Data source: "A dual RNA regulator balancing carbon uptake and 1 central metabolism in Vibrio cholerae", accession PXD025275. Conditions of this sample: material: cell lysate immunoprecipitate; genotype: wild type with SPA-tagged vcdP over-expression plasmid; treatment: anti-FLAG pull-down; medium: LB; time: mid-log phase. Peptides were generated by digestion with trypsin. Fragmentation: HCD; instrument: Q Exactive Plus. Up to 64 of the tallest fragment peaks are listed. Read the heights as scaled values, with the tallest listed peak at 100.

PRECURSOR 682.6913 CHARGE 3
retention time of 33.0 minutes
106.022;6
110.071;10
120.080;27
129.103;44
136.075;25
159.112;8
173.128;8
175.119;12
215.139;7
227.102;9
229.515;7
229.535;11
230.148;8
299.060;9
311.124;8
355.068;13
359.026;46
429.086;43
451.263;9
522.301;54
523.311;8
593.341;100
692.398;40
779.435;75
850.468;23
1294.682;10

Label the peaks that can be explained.
175.119 y1 | 451.263 y3 | 522.301 y4 | 593.341 y5 | 692.398 y6 | 779.435 y7 | 850.468 y8 | 1294.682 y12 | 230.148 b2 | 136.075 immonium Y

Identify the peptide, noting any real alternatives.
TKYVLM[Oxidation]VEDTASVAALYR (prob. 0.99)